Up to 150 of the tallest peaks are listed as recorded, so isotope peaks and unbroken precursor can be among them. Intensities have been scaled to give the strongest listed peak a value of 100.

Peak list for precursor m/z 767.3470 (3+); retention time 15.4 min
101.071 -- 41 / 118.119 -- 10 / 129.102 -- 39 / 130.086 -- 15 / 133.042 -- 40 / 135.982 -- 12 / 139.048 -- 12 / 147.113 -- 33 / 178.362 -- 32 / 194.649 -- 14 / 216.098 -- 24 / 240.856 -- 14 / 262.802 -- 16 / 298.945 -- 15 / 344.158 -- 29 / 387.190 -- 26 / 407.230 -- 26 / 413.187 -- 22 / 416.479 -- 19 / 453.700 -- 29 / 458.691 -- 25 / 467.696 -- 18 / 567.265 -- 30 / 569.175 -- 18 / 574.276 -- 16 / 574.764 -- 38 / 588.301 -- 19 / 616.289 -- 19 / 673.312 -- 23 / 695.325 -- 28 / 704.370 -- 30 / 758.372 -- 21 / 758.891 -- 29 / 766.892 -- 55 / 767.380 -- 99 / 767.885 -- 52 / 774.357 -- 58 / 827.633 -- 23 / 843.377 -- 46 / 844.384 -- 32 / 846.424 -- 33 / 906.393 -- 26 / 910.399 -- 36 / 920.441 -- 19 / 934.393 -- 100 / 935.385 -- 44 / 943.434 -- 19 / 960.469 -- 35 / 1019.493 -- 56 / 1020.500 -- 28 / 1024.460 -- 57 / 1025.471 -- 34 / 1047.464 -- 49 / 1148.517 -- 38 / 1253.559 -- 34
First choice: C(+57.02)LRGEGTC(+57.02)ITQNSQQC(+57.02)M(+15.99)LK, probability 99%
Molecular formula: C89H154N30O33S4
Calculated monoisotopic mass: 2299.0177 Da
Precursor mass error: +0.6 ppm
Intensity explained: 49%
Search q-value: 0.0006
From protein: Acrosomal protein SP-10 (ACRV1, P26436)
Protein positions: 202-220
Taxon: Homo sapiens
Measured neutral mass: 2299.019 Da
Residues whose order the peaks leave open: C1-E5, S13-Q14, M17-L18
Explained peaks: 101.071 -> imm. Q, 129.102 -> y1-H2O, 130.086 -> y1-NH3, 133.042 -> a1, 147.113 -> y1, 216.098 -> internal SQ, 344.158 -> internal TQN, 407.230 -> y3, 458.691 -> b8-H2O(2+), 467.696 -> b8(2+), 567.265 -> y4, 574.764 -> b10(2+), 616.289 -> b5, 673.312 -> b6, 695.325 -> y5, 774.357 -> b7, 906.393 -> a8, 910.399 -> y7, 934.393 -> b8, 1024.460 -> y8, 1025.471 -> y8 isotope, 1047.464 -> b9, 1148.517 -> b10, 1253.559 -> y10

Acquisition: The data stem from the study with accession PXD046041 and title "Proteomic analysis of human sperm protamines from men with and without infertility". The sample under study is from Homo sapiens. The sample: material: sperm; extract: acid-extracted protamines, gel bands of protamine 1 and 2. The digesting enzyme was trypsin. The measurements were made on Orbitrap Fusion Lumos.